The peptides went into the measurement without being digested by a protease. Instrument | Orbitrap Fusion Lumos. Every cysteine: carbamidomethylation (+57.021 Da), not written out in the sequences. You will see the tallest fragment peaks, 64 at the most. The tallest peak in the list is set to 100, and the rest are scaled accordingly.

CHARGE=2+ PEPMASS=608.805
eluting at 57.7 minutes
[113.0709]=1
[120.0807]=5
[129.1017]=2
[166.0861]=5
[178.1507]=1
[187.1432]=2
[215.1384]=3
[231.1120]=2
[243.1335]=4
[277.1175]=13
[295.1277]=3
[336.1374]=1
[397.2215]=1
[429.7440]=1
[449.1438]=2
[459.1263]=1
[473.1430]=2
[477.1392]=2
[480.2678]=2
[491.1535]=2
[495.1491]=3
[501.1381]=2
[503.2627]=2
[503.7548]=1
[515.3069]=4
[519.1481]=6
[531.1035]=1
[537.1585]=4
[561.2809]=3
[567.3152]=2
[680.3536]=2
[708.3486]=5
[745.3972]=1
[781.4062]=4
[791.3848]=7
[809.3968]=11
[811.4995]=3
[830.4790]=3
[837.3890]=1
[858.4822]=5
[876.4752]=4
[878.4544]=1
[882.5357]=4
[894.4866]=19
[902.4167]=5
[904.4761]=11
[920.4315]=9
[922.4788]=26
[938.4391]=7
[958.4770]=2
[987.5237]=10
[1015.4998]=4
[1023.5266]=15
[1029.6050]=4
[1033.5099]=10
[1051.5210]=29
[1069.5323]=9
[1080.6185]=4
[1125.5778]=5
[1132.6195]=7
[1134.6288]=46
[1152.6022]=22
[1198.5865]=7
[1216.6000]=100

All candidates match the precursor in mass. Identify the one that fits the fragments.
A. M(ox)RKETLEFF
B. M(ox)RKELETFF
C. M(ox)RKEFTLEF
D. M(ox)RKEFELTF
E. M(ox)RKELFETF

M(ox)RKEFTLEF, candidate C.

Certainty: high
Fragment matches: prec (1216.6000); b8 (1051.5210); b7 (922.4788); a7 (894.4866); a8 (1023.5266); y2-18 (277.1175); b6 (809.3968); b7-18 (904.4761); b8-18 (1033.5099); b8-64 (987.5237); b6-18 (791.3848); b7-64 (858.4822); b5 (708.3486); y1 (166.0861); F immonium (120.0807); a6 (781.4062); b4 (561.2809); y2 (295.1277); a5 (680.3536); b6-64 (745.3972)